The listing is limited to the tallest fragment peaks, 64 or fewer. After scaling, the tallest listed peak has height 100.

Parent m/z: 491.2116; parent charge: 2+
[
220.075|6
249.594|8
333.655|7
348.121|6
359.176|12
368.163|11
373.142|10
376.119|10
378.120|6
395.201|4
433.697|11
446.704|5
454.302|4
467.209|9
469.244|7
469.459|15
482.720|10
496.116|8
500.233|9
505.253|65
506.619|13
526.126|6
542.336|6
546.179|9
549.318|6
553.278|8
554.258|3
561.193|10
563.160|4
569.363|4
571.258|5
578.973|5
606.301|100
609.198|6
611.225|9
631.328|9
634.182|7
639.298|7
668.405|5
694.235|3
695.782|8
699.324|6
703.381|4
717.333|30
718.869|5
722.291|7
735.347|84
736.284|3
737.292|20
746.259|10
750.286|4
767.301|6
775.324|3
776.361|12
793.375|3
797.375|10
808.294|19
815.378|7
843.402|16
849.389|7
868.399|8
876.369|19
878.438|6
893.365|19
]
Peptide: DMETC(pam)VGR
Assignment confidence: likely, 70%
Other contenders: something else (unlikely, 30%)
Observed mass: 980.409 Da
Interpreted peaks:
| m/z | ion |
|---|---|
| 348.121 | a3+ |
| 359.176 | y6-H2O++ |
| 376.119 | b3+ |
| 433.697 | y7++ |
| 505.253 | y4+ |
| 606.301 | y5+ |
| 717.333 | y6-H2O+ |
| 722.291 | a6+ |
| 735.347 | y6+ |
| 750.286 | b6+ |

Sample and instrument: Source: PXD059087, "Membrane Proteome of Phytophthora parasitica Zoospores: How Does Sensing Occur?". The biological source of the sample is Phytophthora nicotianae. Sample conditions: material: zoospore flagella membrane fraction; time: zoospore stage; medium: V8 liquid medium, then 2% water agar for 7 days, zoospores released in water; extract: membrane-enriched (Mem-PER), SDS-PAGE gel band in-gel tryptic digest. The sample was digested using trypsin. Data acquired on timsTOF Pro.